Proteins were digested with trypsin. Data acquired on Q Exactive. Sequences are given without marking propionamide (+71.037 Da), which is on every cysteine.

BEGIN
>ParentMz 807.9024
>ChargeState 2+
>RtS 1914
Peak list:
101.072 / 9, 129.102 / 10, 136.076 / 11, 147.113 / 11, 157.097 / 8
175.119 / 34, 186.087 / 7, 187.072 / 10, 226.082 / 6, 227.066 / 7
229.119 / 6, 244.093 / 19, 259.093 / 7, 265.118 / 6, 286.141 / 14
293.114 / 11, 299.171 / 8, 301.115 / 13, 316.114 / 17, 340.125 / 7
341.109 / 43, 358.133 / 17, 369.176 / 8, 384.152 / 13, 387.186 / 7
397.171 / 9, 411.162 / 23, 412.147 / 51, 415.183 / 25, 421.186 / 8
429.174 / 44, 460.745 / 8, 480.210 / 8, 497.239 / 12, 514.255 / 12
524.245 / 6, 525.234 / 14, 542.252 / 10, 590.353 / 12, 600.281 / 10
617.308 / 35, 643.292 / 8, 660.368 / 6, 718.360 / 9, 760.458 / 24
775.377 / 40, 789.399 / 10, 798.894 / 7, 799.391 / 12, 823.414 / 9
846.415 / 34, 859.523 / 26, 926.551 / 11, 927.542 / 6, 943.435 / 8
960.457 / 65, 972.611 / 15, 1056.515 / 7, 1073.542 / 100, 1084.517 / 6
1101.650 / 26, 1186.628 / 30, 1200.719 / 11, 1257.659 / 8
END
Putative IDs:
  QDNAILNAGTPVMDR [99%]
PTMs: none
Chemical formula: C66H111N21O24S
Precursor error: +4.4 ppm
Marked peaks:
ion	m/z
a1	101.07
y1	175.12
int(NA)	186.09
b2-H2O	226.08
b2-NH3	227.07
b2	244.09
int(NAI)	299.17
int(DNA)	301.12
b3-H2O	340.13
b3-NH3	341.11
b3	358.13
b4-H2O	411.16
b4-NH3	412.15
y3	421.19
b4	429.17
b5-H2O	524.25
b5-NH3	525.23
b5	542.25
y5-NH3	600.28
y5	617.31
y6	718.36
y7	775.38
parent-H2O++	798.89
parent-NH3++	799.39
y8	846.42
y9-NH3	943.44
y9	960.46
y10-NH3	1056.52
y10	1073.54
y11	1186.63
y12	1257.66
Probable second peptide in the scan: VGEEVEIVGIKDTVK (2+), giving y1 147.11, b2 157.10, b3 286.14, b4 415.18, y5 590.35, b6 643.29, y7 760.46, y8 859.52, y9 972.61, y10 1101.65, y11 1200.72